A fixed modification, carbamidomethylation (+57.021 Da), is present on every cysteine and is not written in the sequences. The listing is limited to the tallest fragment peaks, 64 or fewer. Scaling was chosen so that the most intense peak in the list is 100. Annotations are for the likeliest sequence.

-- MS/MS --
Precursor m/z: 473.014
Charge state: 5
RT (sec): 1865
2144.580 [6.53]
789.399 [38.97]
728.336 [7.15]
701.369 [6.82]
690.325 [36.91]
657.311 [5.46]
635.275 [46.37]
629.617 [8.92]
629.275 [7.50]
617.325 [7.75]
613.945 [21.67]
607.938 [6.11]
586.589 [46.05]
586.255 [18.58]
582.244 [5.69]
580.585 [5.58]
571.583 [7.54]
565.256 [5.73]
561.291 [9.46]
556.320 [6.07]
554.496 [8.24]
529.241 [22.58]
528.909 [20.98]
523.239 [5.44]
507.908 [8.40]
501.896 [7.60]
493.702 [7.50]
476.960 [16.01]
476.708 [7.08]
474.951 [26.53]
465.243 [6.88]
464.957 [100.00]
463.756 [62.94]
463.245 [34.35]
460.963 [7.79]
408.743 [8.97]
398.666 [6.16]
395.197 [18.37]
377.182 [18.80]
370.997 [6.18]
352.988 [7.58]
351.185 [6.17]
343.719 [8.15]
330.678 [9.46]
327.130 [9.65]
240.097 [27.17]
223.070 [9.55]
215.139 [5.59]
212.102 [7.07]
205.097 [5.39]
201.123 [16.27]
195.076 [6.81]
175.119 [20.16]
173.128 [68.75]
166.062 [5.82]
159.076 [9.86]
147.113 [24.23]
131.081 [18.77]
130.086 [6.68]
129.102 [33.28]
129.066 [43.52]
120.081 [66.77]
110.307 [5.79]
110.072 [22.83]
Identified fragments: 120.081 = imm. F | 635.275 = y15+++ | 789.399 = y6 | 129.102 = y1-H2O | 240.097 = b2-H2O | 147.113 = y1 | 110.072 = imm. H | 529.241 = y12+++ M+1 | 528.909 = y12+++ | 586.255 = y14+++ | 395.197 = y6++ | 327.130 = b3-H2O | 330.678 = y5++ | 130.086 = y1-NH3
Peptide matches:
1. EQSIFGDHRDEEEETHM[Oxidation]KK (0.90)
PTMs: oxidation on M17; Formula: C97H149N29O38S; Intensity explained: 32%; Cleavages seen: 6 of 18; Species: Homo sapiens; Observed mass: 2360.034 Da

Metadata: Organism(s): Homo sapiens. Protein digestion was performed with trypsin. MS/MS fragmentation: HCD.